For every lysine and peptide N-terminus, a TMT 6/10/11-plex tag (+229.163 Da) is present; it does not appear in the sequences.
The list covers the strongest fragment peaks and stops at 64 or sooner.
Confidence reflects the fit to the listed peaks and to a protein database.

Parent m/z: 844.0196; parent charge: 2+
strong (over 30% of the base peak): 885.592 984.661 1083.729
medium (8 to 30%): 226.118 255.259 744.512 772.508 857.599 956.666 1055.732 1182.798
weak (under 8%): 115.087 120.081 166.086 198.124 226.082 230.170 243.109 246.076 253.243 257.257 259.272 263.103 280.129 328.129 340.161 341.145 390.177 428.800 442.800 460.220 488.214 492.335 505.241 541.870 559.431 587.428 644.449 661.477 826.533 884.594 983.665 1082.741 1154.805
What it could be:
* KGQLVVVPQNF | near certain, 99%
Chemical formula: C73[13C]8H133N17[15N]2O19
Calculated mass: 1686.0234 Da
Precursor error: +0.7 ppm
Matched intensity: 87%
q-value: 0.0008
Precursor neutral mass: 1686.025 Da
Specificity: one end was not made by the enzyme
Residues whose order the peaks leave open: P8-Q9
Marked peaks:
  166.09 y1
  280.13 y2
  505.24 y4
  587.43 b1
  644.45 b2
  772.51 b3
  885.59 b4
  984.66 b5
  1083.73 b6
  1182.80 b7
  263.10 y2-NH3
  390.18 y3-H2O
  488.21 y4-NH3
  559.43 a1
  744.51 a3
  857.60 a4
  956.67 a5
  1055.73 a6
  1154.81 a7
  198.12 internal PQ-CO
  226.12 internal PQ
  243.11 internal QN
  340.16 internal PQN
  120.08 Imm-F
  230.17 tag ion

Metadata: Sample organism: Lathyrus oleraceus subsp. oleraceus. Sample conditions: material: seed protein isolate. Digest: trypsin. MS/MS acquired on Q Exactive.